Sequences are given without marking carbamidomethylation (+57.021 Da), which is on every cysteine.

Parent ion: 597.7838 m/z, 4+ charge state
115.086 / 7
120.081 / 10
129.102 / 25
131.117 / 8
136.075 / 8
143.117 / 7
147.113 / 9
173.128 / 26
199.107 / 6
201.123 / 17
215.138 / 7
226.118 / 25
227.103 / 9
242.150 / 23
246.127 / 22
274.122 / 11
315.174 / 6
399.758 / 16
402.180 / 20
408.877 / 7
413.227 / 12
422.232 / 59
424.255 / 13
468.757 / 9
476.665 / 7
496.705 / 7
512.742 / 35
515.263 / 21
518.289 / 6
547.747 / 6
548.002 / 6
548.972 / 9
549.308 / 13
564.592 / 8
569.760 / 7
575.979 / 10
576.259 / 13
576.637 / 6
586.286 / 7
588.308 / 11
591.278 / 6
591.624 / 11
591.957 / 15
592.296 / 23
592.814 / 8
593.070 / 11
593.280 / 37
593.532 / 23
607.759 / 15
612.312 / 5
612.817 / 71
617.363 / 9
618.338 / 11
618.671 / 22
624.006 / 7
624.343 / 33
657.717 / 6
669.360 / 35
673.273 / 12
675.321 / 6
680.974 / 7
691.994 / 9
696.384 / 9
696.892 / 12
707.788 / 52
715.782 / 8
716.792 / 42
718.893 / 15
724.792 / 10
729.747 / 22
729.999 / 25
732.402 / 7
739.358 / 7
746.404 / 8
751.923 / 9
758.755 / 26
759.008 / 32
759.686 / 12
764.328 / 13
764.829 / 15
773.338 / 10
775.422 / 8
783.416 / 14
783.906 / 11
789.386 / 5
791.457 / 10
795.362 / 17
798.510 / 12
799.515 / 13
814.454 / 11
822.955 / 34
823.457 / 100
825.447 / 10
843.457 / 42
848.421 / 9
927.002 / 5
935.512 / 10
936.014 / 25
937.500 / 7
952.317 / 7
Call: LSFSHSDHSSEMSLPEVQKDK (99%)
Modified residues: none; Molecular formula: C101H158N28O37S; Calculated mass: 2387.1063 Da; Share of listed intensity explained: 33%; Bonds covered: 12 of 20; Precursor neutral mass: 2387.106 Da; Order taken from the database: S4-H8, S9-E11, Q18-D20
Fragment matches: 120.081 -> F immonium, 129.102 -> y(1)-H2O, 147.113 -> y(1), 173.128 -> a(2), 201.123 -> b(2), 413.227 -> y(7)-H2O++, 422.232 -> y(7)++, 518.289 -> y(4), 593.280 -> precursor-H2O++++, 593.532 -> precursor-NH3++++, 607.759 -> b(11)++, 617.363 -> y(5), 673.273 -> b(12)++, 680.974 -> y(18)+++, 707.788 -> b(13)-H2O++, 716.792 -> b(13)++, 729.999 -> y(19)+++, 739.358 -> y(13)++, 746.404 -> y(6), 759.008 -> y(20)+++, 764.328 -> b(14)-H2O++, 764.829 -> b(14)-H2O++ iso1, 773.338 -> b(14)++, 825.447 -> y(7)-H2O, 843.457 -> y(7)

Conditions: Conditions of this sample: run type: standard. Fragmented by HCD. Material: synthetic peptides.